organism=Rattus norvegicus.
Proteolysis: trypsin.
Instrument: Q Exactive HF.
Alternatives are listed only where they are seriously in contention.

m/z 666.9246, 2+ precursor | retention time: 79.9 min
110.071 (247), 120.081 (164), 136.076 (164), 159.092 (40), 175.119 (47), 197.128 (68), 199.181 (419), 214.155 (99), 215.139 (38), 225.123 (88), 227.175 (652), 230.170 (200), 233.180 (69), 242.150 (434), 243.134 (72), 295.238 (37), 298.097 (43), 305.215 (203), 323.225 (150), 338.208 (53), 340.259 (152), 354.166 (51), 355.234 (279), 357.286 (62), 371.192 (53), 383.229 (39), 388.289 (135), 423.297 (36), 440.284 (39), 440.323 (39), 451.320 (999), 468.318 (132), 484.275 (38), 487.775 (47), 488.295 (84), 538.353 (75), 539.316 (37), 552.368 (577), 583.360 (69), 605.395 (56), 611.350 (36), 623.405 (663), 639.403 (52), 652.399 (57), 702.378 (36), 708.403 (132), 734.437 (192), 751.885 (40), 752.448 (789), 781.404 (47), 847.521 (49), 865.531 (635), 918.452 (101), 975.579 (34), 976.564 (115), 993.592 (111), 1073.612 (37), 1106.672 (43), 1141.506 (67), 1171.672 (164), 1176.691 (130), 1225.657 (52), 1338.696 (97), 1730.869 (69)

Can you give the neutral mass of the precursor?
A neutral mass of 1331.835 Da follows from (m/z − 1.00728) × 2.

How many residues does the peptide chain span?
It contains 9 residues.

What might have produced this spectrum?
1. LLLQLEATK(tmtpro) (99%)

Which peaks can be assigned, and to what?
{"451.32": "y1", "552.37": "y2", "623.41": "y3", "752.45": "y4", "865.53": "y5", "993.59": "y6", "1106.67": "y7", "227.18": "b2", "340.26": "b3", "468.32": "b4", "605.40": "y3-H2O", "734.44": "y4-H2O", "847.52": "y5-H2O", "975.58": "y6-H2O", "976.56": "y6-NH3", "488.30": "y6-H2O++", "199.18": "a2", "440.32": "a4", "214.16": "int. LQ-CO", "215.14": "int. LE-CO", "225.12": "int. LE-H2O", "242.15": "int. LQ", "243.13": "int. LE", "355.23": "int. LLQ", "371.19": "int. QLE", "484.28": "int. LQLE", "305.22": "tag ion"}

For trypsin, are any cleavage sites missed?
No site was missed.

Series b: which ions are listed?
b2, b3 and b4.

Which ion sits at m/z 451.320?
At m/z 451.320 the ion is y1, which denotes the last residue (K), charge 1+.